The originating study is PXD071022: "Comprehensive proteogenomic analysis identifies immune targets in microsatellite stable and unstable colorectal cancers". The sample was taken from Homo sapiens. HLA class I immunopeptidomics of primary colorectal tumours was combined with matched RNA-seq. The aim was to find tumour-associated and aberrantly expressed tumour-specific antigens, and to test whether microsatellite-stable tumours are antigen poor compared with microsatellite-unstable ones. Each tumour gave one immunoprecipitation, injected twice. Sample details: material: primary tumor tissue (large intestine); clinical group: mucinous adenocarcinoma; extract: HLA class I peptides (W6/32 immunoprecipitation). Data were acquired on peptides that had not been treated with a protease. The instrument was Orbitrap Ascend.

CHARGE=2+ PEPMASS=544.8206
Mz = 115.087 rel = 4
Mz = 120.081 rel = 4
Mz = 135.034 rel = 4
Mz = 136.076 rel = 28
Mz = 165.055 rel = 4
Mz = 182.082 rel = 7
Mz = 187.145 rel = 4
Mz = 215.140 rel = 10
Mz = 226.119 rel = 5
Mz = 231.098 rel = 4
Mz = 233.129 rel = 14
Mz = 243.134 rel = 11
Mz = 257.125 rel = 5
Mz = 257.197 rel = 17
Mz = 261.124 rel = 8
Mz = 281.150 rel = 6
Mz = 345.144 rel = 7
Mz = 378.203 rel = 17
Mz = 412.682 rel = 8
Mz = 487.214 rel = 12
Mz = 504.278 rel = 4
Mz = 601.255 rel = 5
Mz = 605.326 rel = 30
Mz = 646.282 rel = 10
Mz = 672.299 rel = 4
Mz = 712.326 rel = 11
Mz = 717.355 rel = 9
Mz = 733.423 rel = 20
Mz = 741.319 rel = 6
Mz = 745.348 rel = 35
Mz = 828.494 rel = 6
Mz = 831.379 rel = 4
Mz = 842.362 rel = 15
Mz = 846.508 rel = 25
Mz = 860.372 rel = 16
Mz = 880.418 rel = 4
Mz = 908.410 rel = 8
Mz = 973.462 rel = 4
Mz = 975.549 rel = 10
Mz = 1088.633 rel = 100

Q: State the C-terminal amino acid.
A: L/I (leucine or isoleucine).

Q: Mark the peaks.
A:
m/z 504.278: y4
m/z 605.326: y5
m/z 733.423: y6
m/z 846.508: y7
m/z 975.549: y8
m/z 243.134: b2
m/z 828.494: b7
m/z 215.140: a2
m/z 1088.633: p

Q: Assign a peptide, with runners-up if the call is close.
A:
1. LEIKTSREI [0.99]

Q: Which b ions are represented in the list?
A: b2 and b7.

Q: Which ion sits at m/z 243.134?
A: m/z 243.134, ion b2, the first 2 residues (LE), charge 1+.

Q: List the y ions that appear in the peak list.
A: y4, y5, y6, y7 and y8.

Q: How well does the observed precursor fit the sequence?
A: The theoretical value, m/z 544.8191, yields a relative error of +2.7 ppm.